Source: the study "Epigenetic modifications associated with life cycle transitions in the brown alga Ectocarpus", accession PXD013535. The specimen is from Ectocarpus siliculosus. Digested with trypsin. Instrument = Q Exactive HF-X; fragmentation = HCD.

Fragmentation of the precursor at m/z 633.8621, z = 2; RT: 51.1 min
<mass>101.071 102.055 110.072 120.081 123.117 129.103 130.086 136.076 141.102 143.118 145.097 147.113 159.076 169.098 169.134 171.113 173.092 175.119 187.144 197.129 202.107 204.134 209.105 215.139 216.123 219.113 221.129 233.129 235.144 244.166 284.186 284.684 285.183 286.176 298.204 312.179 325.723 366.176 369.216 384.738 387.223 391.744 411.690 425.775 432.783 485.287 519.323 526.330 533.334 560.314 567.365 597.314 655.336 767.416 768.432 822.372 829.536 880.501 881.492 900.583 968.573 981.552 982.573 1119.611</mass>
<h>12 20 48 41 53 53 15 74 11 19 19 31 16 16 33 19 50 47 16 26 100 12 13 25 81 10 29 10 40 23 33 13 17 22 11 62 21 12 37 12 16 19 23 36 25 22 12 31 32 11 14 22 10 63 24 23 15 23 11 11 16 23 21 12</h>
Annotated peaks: immonium H 110.072, a2 145.097, b2 173.092, y1 175.119, b3 286.176, y2 312.179, b4-18 369.216, b4 387.223, y5 597.314, y7 767.416, y8 880.501, y9 981.552
Peptide call: TALTIGIAVDHR (confidence 0.99)
PTMs: none | Calculated monoisotopic mass: 1265.7092 Da | Bond coverage: 7 of 11 | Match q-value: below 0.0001 | Protein's organism: Ectocarpus siliculosus | Precursor neutral mass: 1265.710 Da